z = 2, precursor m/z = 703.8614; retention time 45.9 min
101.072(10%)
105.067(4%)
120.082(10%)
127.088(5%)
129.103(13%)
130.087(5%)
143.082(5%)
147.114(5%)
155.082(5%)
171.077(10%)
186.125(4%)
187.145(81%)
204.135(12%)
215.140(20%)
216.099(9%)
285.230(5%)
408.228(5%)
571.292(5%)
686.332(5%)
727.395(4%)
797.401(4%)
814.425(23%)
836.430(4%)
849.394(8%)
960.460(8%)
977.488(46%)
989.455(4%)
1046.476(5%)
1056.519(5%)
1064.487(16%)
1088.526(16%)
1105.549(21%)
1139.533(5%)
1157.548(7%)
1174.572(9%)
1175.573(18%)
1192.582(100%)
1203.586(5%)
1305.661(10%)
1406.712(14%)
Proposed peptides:
  TLSQYSRYGFGK [0.99]
Modified residues: none | Elemental formula: C64H95N17O19 | Theoretical neutral mass: 1405.6990 Da | Precursor error: +6.6 ppm | Bond coverage: 11 of 11 | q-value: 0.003 | Protein: Ameloblastin (AMBN, Q9NP70) | Species: Homo sapiens | Residues the ladder does not order: none
Fragment annotation:
101.072(10%) (imm(Q))
105.067(4%) (none)
120.082(10%) (imm(F))
127.088(5%) (none)
129.103(13%) (y(1)-H2O+)
130.087(5%) (y(1)-NH3+)
143.082(5%) (none)
147.114(5%) (y(1)+)
155.082(5%) (none)
171.077(10%) (none)
186.125(4%) (y(2)-H2O+)
187.145(81%) (a(2)+)
204.135(12%) (y(2)+)
215.140(20%) (b(2)+)
216.099(9%) (int(SQ))
285.230(5%) (none)
408.228(5%) (y(4)+)
571.292(5%) (y(5)+)
686.332(5%) (none)
727.395(4%) (y(6)+)
797.401(4%) (y(7)-NH3+)
814.425(23%) (y(7)+)
836.430(4%) (b(7)+)
849.394(8%) (none)
960.460(8%) (y(8)-NH3+)
977.488(46%) (y(8)+)
989.455(4%) (none)
1046.476(5%) (none)
1056.519(5%) (b(9)+)
1064.487(16%) (none)
1088.526(16%) (y(9)-NH3+)
1105.549(21%) (y(9)+)
1139.533(5%) (none)
1157.548(7%) (none)
1174.572(9%) (y(10)-H2O+)
1175.573(18%) (none)
1192.582(100%) (y(10)+)
1203.586(5%) (b(10)+)
1305.661(10%) (y(11)+)
1406.712(14%) (precursor+)

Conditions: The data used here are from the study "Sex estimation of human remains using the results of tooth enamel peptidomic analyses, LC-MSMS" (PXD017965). Species of origin: Homo sapiens. The study tests whether LC-MS/MS peptidomics of tooth enamel can estimate the sex of human remains by detecting X- and Y-chromosome amelogenin peptides. Teeth from 23 individuals of different archaeological age, preservation state and tooth generation (deciduous and permanent) were acid-etched and analysed. Two teeth were etched three times in succession; the others were etched once. Sample details: material: tooth enamel (archaeological remains). Sample preparation did not include digestion with a protease. The experiment used Q Exactive as its mass spectrometer.